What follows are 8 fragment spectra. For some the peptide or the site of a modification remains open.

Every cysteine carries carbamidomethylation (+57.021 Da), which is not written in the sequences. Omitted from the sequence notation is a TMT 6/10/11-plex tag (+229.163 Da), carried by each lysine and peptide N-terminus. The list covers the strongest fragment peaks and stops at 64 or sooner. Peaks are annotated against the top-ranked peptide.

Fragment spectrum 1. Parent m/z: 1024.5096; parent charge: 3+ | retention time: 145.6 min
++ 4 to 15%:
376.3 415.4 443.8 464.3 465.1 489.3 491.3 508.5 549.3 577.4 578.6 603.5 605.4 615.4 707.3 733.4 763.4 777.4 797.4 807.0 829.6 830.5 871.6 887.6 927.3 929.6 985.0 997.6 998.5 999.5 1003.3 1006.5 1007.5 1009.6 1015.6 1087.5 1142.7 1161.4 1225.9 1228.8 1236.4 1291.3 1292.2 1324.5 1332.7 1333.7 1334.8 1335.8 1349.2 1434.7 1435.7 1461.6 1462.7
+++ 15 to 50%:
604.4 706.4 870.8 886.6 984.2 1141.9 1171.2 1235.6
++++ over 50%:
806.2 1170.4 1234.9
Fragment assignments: none
Possible identities: no confident match

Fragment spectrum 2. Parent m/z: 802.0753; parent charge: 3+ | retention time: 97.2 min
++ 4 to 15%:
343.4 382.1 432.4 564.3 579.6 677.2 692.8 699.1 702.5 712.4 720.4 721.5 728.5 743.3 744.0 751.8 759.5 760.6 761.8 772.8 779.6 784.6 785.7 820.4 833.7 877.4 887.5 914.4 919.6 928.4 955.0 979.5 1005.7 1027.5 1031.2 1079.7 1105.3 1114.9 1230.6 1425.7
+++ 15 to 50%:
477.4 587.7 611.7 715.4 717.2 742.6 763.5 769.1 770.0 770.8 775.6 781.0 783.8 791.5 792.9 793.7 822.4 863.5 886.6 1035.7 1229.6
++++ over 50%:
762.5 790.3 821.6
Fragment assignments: none
Possible identities: unassigned

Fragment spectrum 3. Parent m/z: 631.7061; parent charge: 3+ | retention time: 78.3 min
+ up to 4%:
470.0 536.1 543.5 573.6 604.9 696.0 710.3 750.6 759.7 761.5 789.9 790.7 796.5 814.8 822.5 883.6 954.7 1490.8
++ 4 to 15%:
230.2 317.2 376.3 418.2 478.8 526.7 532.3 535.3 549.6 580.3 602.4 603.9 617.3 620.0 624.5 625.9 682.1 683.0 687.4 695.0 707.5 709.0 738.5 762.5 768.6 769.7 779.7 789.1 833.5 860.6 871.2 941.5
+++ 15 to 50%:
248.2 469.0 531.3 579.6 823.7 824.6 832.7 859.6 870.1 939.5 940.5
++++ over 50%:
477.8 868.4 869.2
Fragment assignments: none
Possible identities: unidentified

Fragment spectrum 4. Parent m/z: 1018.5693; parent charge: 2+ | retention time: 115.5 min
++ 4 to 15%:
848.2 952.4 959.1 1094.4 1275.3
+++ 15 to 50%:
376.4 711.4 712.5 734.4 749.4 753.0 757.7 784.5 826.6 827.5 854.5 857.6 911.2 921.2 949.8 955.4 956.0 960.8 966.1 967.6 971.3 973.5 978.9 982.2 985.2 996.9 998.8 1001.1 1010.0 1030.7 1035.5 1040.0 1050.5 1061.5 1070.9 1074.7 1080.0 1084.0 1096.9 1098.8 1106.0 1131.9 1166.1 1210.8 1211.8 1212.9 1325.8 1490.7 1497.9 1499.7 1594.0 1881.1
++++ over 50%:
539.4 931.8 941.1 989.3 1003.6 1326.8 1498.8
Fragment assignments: none
Possible identities: none found

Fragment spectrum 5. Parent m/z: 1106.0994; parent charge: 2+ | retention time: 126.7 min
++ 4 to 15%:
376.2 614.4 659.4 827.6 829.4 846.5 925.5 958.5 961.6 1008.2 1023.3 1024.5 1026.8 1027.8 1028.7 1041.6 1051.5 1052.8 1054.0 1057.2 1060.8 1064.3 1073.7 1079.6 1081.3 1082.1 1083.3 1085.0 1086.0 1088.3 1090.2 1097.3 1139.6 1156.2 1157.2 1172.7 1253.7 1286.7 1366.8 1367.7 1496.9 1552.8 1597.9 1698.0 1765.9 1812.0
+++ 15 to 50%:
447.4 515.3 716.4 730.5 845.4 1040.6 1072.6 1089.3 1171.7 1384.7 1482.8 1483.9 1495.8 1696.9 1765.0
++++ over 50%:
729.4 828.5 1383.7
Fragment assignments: none
Possible identities: no peptide assigned

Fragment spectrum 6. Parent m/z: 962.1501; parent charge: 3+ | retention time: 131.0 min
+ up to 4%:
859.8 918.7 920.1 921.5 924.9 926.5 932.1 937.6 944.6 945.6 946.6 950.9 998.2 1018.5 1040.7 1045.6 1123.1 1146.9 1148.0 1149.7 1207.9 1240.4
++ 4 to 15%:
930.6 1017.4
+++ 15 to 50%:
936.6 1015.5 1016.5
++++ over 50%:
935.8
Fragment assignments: none
Possible identities: no confident match

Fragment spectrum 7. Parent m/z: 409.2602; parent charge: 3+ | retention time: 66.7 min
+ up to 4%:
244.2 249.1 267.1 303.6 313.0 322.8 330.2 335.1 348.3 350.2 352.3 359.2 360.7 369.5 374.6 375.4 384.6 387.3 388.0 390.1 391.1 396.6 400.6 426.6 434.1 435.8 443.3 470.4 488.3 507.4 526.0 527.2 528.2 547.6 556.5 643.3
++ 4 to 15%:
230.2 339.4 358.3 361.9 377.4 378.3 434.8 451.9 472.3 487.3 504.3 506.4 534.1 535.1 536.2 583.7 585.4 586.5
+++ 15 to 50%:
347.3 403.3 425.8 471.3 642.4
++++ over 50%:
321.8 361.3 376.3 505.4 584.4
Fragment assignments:
- y_1, 376.3
- y_2, 504.3
- y_6++, 434.8
- b_2, 471.3
- b_5++, 361.9
- b_6++, 425.8
- parent-H2O+++, 403.3
- y_1 isotope, 377.4
- b_2 isotope, 472.3
Possible identities:
  QLPGPQK - 75%

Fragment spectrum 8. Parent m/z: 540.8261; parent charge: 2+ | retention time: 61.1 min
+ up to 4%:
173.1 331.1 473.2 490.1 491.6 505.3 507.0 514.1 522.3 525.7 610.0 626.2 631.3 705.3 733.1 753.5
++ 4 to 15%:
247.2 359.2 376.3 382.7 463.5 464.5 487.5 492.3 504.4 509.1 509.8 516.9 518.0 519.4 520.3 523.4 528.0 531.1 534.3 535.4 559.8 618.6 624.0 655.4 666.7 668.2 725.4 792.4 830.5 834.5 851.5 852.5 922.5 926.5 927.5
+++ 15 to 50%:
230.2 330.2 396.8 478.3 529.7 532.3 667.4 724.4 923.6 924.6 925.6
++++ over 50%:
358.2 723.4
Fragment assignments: none
Possible identities: no confident match

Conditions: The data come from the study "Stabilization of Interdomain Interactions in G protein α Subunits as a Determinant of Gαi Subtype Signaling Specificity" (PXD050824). Sample species: Homo sapiens. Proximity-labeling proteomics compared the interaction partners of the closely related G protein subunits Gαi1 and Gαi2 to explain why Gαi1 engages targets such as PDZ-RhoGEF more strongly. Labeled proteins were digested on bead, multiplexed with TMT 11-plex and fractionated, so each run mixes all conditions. On-bead tryptic digestion of proximity-labeled proteins, TMT 11-plex labeling, high-pH reversed-phase fractionation into eight fractions; nanoLC C18 50 cm, Orbitrap Fusion with multinotch SPS-MS3 quantitation. Protein digestion was performed with trypsin. Instrument: Orbitrap Fusion, CID. Low-resolution MS/MS; allow 0.5 m/z on fragment masses.